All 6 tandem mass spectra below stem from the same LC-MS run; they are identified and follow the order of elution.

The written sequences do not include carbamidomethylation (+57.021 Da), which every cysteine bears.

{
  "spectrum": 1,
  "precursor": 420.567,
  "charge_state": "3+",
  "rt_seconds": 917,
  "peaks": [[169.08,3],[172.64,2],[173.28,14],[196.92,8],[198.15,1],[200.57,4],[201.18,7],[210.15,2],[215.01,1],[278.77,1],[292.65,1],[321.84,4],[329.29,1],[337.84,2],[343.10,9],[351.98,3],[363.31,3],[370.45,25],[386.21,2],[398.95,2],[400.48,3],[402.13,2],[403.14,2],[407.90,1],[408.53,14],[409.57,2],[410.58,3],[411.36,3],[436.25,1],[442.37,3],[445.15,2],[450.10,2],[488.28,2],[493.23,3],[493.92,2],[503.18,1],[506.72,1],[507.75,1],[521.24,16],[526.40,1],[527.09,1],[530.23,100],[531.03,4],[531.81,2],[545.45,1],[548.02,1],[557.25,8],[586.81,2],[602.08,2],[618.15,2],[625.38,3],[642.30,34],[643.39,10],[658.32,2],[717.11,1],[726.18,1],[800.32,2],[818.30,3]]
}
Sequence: SLSKDATDVPVK
Confidence: 99%
Monoisotopic mass: 1258.6769 Da | Backbone bonds with an ion: 5 of 11 | Stretches of unproven order: S1-L2, S3-A6, P10-K12
Assignments: {"y(10)++": 530.23, "y(10)-H2O++": 521.24, "y(3)": 343.10, "y(5)": 557.25, "b(2)": 201.18, "y(4)": 442.37, "b(8)": 818.30, "b(6)": 602.08}

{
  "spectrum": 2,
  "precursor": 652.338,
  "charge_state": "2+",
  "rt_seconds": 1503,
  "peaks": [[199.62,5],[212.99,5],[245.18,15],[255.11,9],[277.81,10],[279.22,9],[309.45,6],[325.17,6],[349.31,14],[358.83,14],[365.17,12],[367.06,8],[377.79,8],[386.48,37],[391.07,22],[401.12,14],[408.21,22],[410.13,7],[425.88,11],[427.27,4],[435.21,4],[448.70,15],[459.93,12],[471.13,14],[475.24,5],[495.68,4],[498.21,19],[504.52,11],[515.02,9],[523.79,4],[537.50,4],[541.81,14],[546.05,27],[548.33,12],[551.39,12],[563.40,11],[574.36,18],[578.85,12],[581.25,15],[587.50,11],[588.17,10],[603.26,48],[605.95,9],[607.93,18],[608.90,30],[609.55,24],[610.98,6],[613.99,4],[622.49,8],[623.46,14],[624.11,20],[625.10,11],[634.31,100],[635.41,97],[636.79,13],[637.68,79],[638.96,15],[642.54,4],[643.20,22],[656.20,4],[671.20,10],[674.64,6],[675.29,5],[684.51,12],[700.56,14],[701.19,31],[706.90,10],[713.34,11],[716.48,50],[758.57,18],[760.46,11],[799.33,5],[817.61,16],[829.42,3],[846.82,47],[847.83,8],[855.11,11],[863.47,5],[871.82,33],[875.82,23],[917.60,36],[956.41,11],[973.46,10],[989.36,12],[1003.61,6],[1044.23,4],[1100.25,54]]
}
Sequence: SNICLIGPTGSGK
Confidence: 99%
Monoisotopic mass: 1302.6602 Da | Backbone bonds with an ion: 8 of 12 | Stretches of unproven order: N2-I3, P8-T9, G10-S11, G12-K13
Assignments: {"b(11)": 1100.25, "y(8)": 716.48, "y(7)": 603.26, "b(6)": 701.19, "y(12)++": 608.90, "y(6)": 546.05, "precursor-H2O++": 643.20, "y(8)++": 358.83, "y(10)": 989.36, "b(9)": 956.41, "b(5)": 588.17, "b(4)": 475.24, "y(9)": 829.42}

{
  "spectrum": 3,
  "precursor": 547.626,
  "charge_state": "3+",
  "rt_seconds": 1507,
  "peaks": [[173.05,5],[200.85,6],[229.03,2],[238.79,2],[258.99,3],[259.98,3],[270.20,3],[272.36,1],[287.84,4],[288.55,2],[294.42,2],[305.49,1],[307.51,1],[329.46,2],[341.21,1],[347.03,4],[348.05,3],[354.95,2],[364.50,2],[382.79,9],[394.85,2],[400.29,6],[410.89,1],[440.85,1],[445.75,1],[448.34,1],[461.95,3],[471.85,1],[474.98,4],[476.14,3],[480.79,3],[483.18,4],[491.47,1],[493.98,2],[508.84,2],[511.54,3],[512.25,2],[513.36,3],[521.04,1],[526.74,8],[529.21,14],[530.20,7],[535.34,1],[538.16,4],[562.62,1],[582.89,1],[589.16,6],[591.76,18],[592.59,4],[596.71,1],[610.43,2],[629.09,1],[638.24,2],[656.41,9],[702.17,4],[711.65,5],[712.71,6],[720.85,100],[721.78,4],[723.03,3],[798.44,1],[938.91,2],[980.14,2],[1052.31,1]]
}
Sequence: SLEEPVRQIAENAGK
Confidence: 99%
Monoisotopic mass: 1639.8529 Da | Backbone bonds with an ion: 5 of 14 | Stretches of unproven order: S1-L2, P5-Q8, A10-K15
Assignments: {"y(13)++": 720.85, "y(11)++": 591.76, "y(12)++": 656.41, "b(9)++": 526.74, "b(2)": 200.85, "y(6)": 589.16, "a(2)": 173.05, "b(5)-H2O": 538.16, "y(7)": 702.17}

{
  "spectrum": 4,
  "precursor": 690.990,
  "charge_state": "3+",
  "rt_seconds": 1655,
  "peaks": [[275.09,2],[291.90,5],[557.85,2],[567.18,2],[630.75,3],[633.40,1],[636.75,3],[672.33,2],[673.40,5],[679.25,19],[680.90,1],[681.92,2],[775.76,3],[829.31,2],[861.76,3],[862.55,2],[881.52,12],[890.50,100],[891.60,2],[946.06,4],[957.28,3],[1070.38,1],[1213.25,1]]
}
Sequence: YQGGDNAGHTIQFDGVTYK
Confidence: 99%
Monoisotopic mass: 2069.9443 Da | Backbone bonds with an ion: 8 of 18 | Stretches of unproven order: G4-D5, N6-T10, F13-D14, G15-K19
Assignments: {"y(17)++": 890.50, "b(17)++ or y(17)-H2O++": 881.52, "b(2)": 291.90, "y(16)++": 861.76, "y(18)+++": 636.75, "y(8)": 957.28, "y(14)++": 775.76, "y(7)": 829.31, "y(5)": 567.18, "y(9)": 1070.38}

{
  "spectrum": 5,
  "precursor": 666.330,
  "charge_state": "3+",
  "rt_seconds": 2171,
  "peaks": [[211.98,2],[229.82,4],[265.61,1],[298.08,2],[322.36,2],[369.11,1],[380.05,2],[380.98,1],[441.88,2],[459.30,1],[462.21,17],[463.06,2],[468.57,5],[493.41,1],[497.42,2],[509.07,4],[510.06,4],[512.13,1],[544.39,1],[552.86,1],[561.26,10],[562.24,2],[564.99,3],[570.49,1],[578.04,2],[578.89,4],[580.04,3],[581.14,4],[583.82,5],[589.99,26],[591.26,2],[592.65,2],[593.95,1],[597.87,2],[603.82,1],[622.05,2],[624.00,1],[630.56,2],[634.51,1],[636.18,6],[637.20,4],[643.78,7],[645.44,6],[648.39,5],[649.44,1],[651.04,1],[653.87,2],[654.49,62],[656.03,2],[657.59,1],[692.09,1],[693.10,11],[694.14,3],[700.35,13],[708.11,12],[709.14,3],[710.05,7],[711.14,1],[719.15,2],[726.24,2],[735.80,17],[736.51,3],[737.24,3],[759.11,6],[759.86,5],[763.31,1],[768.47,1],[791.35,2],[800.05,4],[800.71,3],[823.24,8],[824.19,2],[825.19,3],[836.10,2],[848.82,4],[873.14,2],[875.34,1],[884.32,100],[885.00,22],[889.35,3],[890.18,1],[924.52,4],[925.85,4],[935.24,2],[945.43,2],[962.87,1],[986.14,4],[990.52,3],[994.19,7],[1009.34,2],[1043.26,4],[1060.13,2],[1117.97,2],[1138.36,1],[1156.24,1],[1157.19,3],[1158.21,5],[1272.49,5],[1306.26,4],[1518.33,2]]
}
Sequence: QTPAEALKDGYDFVPMSK
Confidence: 99%
Monoisotopic mass: 1995.9612 Da | Backbone bonds with an ion: 11 of 17 | Stretches of unproven order: Q1-T2, P3-E5, P15-K18
Assignments: {"y(16)++": 884.32, "y(16)+++": 589.99, "y(4)": 462.21, "y(13)++": 735.80, "y(12)++": 700.35, "y(6)": 708.11, "b(7)-H2O": 693.10, "y(5)": 561.26, "y(7)": 823.24, "y(11)++": 643.78, "b(12)-H2O++": 636.18, "b(12)++": 645.44, "y(10)": 1158.21, "b(9)-H2O++": 468.57, "b(5)-H2O": 509.07, "y(9)": 1043.26, "b(2)": 229.82, "y(8)": 986.14, "b(6)-NH3": 581.14, "y(6) iso1": 709.14, "y(4) iso1": 463.06, "b(2)-H2O": 211.98, "y(14)-H2O++": 791.35, "y(5) iso1": 562.24, "y(7) iso1": 824.19}

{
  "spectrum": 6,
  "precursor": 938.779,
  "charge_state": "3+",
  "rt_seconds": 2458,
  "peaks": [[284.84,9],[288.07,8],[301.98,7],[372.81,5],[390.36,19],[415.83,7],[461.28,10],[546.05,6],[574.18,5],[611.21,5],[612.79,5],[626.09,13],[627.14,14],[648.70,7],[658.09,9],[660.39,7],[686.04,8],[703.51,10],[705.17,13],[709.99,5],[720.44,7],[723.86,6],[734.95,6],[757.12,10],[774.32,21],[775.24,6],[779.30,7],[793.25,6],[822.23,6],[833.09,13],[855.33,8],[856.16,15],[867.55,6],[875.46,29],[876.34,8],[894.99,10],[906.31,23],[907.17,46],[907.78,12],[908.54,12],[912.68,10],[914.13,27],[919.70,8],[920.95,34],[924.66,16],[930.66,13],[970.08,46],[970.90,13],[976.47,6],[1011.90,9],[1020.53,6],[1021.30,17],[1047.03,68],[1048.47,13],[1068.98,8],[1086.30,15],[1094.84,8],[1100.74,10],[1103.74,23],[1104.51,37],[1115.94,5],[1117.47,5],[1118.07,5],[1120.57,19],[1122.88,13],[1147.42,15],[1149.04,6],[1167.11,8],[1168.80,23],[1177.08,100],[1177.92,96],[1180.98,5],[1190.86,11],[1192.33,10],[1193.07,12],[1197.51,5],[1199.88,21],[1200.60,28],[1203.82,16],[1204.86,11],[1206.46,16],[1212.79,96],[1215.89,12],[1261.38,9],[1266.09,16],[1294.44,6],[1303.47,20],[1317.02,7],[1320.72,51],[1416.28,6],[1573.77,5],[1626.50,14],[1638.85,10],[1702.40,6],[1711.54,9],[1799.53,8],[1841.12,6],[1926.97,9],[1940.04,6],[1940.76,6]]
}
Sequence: NLGMPLPENQEEETEEVTAEIAQSR
Confidence: 99%
Monoisotopic mass: 2813.3025 Da | Backbone bonds with an ion: 9 of 24 | Stretches of unproven order: N1-L2, G3-E15, E20-I21, Q23-S24
Assignments: {"b(21)++": 1177.08, "b(22)++": 1212.79, "b(24)++": 1320.72, "b(17)++": 970.08, "b(16)++": 920.95, "y(8)": 875.46, "y(10)": 1103.74, "b(21)-H2O++": 1168.80, "y(7)": 774.32, "y(3)": 390.36, "b(18)++": 1021.30, "y(6)": 703.51, "y(4)": 461.28, "y(8) iso1": 876.34, "b(17)": 1940.04, "y(7) iso1": 775.24, "y(23)++": 1294.44, "y(14)-H2O": 1573.77}

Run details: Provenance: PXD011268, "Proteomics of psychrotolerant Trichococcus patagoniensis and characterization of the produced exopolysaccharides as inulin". The specimen is from Trichococcus patagoniensis. The sample: strain: DSM 18806T; material: cells; treatment: growth at 30 °C; extract: French press lysate, in-gel tryptic digest; fraction: gel slice b. The peptides come from proteins digested with trypsin. The instrument was LTQ Orbitrap, and the fragmentation method was CID. Expect fragment mass errors of up to 0.5 m/z.